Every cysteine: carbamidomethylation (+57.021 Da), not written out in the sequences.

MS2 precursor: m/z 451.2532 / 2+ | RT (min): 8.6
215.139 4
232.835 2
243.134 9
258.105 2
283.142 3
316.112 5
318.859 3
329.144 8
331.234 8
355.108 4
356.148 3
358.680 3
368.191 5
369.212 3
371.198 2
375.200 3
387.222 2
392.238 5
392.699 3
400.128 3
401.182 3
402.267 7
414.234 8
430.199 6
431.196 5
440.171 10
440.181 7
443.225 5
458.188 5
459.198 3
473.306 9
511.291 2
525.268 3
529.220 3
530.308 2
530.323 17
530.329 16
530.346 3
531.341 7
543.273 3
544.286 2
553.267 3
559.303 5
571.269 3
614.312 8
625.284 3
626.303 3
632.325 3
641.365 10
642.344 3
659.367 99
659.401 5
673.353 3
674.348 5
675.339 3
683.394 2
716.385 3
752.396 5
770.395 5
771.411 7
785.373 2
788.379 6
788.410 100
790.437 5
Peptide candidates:
1. IEEGAAIAK - 0.99
Elemental formula: C39H68N10O14
Error: +0.2 ppm
Bond coverage: 6 of 8
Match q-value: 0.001
Organism: Caulobacter vibrioides
Observed mass: 900.492 Da
Termini: one end was not made by the enzyme
Order not shown by the fragments: I7-K9
Matched peaks: 215.139 a2, 243.134 b2, 316.112 int EEG, 329.144 int EGAA, 331.234 y3, 402.267 y4, 473.306 y5, 530.329 y6, 543.273 a6, 553.267 b6-H2O, 571.269 b6, 641.365 y7-H2O, 642.344 y7-NH3, 659.367 y7, 770.395 y8-H2O, 788.410 y8

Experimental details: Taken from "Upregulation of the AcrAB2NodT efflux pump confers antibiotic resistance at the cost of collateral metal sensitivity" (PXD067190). The sample originates from Caulobacter vibrioides. Sample conditions: material: whole cells (total protein fraction). Protease: trypsin. Spectra from timsTOF Pro.